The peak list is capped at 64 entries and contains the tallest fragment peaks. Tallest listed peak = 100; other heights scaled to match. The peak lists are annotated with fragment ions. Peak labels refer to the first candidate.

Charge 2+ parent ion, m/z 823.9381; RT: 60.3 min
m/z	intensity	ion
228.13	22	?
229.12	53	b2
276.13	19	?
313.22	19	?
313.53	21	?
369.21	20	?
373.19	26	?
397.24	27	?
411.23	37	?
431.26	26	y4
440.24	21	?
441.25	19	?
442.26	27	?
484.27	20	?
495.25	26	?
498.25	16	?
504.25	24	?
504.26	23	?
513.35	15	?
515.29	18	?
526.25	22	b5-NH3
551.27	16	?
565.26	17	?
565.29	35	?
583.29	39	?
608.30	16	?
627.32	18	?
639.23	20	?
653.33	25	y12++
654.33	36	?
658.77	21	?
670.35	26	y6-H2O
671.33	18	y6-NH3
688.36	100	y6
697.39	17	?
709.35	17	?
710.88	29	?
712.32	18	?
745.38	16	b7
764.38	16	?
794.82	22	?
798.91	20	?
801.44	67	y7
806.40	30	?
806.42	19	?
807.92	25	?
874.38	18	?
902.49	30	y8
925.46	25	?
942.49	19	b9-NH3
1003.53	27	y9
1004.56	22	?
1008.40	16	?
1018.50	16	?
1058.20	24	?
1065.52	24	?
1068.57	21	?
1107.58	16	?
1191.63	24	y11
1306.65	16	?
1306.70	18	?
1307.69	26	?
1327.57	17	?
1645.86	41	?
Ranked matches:
1. DLLNSTTTLQEVNAK (confidence 0.99)
Modified residues: none; Elemental formula: C69H119N19O27; Theoretical neutral mass: 1645.8523 Da; Explained intensity: 29%; From protein: Asparagine--tRNA ligase (asnS, A0A1M5TF72); Order taken from the database: D1-L2, S5-T6, Q10-E11, V12-K15

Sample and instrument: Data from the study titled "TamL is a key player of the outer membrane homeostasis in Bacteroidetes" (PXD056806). In terms of species, the sample is from Flavobacterium johnsoniae. Sample details: medium: CYE medium. The protease here was trypsin. Acquisition was done on timsTOF Pro.